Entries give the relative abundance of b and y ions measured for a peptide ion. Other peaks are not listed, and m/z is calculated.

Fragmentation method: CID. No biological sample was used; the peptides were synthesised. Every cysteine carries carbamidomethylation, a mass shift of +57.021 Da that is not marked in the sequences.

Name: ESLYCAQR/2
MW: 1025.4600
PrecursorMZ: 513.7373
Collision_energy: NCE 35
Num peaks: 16
175.1190 13 y1
217.0819 2 b2
303.1775 22 y2
330.1660 3 b3
349.1580 24 y5²⁺
374.2146 50 y3
405.7000 20 y6²⁺
449.2160 2 y7²⁺
493.2293 6 b4
534.2453 100 y4
653.2599 1 b5
697.3086 41 y5
724.2971 1 b6
810.3927 7 y6
852.3557 2 b7
897.4247 1 y7

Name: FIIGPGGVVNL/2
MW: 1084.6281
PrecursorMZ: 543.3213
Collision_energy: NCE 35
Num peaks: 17
246.1448 49 y2
261.1598 38 b2
345.2133 11 y3
374.2438 50 b3
431.2653 4 b4
444.2816 5 y4
501.3031 3 y5
528.3181 4 b5
558.3246 1 y6
585.3395 1 b6
642.3610 6 b7
655.3774 5 y7
712.3988 100 y8
741.4294 22 b8
825.4828 2 y9
840.4978 99 b9
954.5407 20 b10

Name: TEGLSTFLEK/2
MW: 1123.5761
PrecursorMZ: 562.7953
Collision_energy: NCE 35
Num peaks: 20
231.0975 30 b2
276.1554 2 y2
288.1190 12 b3
319.1814 1 y5²⁺
389.2395 2 y3
401.2031 15 b4
419.2395 1 y7²⁺
447.7502 1 y8²⁺
488.2351 3 b5
512.2715 1 y9²⁺
536.3079 5 y4
589.2828 1 b6
637.3555 9 y5
724.3876 50 y6
736.3512 1 b7
837.4716 5 y7
849.4352 1 b8
894.4931 100 y8
978.4778 3 b9
1023.5357 1 y9

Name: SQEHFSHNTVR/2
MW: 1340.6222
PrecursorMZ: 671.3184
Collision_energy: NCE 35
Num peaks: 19
216.0979 10 b2
345.1405 6 b3
357.1881 3 y6²⁺
375.2350 6 y3
482.1994 19 b4
489.2780 26 y4
499.2518 55 y8²⁺
534.7283 31 b9²⁺
563.7731 27 y9²⁺
584.2625 18 b10²⁺
626.3369 67 y5
629.2678 49 b5
713.3689 100 y6
716.2998 11 b6
860.4373 59 y7
967.4017 3 b8
997.4962 12 y8
1126.5388 22 y9
1167.5178 8 b10

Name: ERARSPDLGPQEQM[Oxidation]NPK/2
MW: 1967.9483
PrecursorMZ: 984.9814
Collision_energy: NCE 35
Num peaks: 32
286.1510 1 b2
357.1881 2 b3
358.2085 1 y3
463.2462 1 b8²⁺
505.2439 1 y4
513.2892 5 b4
522.7426 2 y9²⁺
579.2846 1 y10²⁺
600.3212 3 b5
604.3126 2 b11²⁺
633.3025 5 y5
668.8339 4 b12²⁺
685.3245 3 y12²⁺
697.3740 8 b6
732.8631 7 b13²⁺
762.3451 4 y6
806.3808 5 b14²⁺
812.4009 100 b7
863.4023 20 b15²⁺
890.4036 2 y7
911.9286 22 b16²⁺
925.4850 4 b8
1044.4779 6 y9
1079.5592 1 b10
1157.5619 99 y10
1207.6178 7 b11
1336.6604 18 b12
1369.6416 4 y12
1456.6737 3 y13
1464.7190 3 b13
1611.7544 1 b14
1683.8119 6 y15